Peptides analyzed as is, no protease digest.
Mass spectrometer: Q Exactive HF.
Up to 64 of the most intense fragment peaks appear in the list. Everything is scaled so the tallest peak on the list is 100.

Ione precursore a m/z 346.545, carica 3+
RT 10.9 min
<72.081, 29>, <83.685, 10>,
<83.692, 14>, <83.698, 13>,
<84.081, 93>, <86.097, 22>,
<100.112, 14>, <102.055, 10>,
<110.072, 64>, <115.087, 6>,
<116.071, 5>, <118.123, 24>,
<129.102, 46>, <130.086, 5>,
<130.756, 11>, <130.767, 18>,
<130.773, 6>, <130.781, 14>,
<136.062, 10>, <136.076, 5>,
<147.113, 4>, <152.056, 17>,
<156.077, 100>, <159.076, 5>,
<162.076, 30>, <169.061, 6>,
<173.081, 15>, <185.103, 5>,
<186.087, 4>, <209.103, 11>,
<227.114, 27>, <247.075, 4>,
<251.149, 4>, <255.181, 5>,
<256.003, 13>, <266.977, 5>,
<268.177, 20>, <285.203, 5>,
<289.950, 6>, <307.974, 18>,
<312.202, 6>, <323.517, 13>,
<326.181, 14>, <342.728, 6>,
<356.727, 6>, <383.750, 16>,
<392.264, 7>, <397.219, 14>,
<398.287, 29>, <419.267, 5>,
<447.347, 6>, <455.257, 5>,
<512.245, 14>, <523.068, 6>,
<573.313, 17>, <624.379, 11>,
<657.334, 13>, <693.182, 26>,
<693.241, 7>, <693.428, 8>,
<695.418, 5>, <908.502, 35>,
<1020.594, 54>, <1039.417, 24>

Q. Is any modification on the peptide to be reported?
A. No modifications to list.

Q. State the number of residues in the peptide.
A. A total of 9 residues.

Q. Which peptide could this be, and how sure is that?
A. KRLKDAVAH
Confidence: almost certain
Other contenders: none in contention

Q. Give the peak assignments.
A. 72.081 -> imm(V), 84.081 -> imm(K-NH3), 86.097 -> imm(L/I), 110.072 -> imm(H), 156.077 -> y1+, 209.103 -> y2-H2O+, 227.114 -> y2+, 255.181 -> b4-NH3++, 268.177 -> b2-NH3+, 285.203 -> b2+, 312.202 -> b5-H2O++, 326.181 -> y3+, 356.727 -> b6++, 397.219 -> y4+, 398.287 -> b3+, 512.245 -> y5+, 624.379 -> b5-NH3+, 695.418 -> b6-NH3+

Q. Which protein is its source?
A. RANBP2-like and GRIP domain-containing protein 5/6 (RGPD5, Q99666), residues 179 to 187; it is shared, with other genes numbering 2.

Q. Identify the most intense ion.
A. The ion observed at m/z 156.077 is y1+. It represents the last residue (H), charge 1+.